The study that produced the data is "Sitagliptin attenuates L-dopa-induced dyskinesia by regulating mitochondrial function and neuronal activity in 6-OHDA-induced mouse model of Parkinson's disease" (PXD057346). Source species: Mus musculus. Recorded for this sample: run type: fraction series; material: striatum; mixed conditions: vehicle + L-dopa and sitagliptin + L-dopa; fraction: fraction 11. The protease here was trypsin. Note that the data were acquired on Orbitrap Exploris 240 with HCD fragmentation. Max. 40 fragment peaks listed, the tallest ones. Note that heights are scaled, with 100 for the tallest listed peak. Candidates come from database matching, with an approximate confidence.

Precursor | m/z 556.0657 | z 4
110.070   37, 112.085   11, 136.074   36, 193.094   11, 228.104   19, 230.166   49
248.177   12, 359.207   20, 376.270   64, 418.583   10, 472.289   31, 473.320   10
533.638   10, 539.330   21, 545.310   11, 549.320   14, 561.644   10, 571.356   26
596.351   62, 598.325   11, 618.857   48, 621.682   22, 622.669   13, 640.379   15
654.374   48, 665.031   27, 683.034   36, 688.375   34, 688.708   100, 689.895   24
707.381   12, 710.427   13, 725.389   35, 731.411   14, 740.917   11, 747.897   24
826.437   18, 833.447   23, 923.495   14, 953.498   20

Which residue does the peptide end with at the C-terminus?
Lysine (K)

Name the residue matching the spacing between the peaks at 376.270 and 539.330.
A gap of 163.060 fits tyrosine (Y), residue mass 163.063.

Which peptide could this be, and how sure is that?
[+229.1629]-ELVREGIARAATEGYK[+229.1629], probability 99%

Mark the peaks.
{"immonium R-NH3": 112.085, "immonium Y": 136.074, "cleaved tag": 230.166, "b1": 359.207, "y1": 376.270, "b9+++": 418.583, "b2": 472.289, "y2": 539.330, "b8++": 549.320, "b14+++": 561.644, "b3": 571.356, "y3": 596.351, "y9++": 598.325, "b9-NH3++": 618.857, "y15+++": 621.682, "b10-NH3++": 654.374, "b11-NH3++": 689.895, "y4-H2O": 707.381, "b4-NH3": 710.427, "y4": 725.389, "y12++": 747.897, "y5": 826.437, "b14-NH3++": 833.447, "b15++": 923.495}

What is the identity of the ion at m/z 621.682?
m/z 621.682 corresponds to y15+++, i.e. the last 15 residues (LVREGIARAATEGYK), charge 3+.

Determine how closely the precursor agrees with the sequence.
Compared with the calculated m/z (556.0731), the error amounts to -13.3 ppm.

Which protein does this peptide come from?
Isoaspartyl peptidase/L-asparaginase (Asrgl1, Q8C0M9), residues 38 to 53.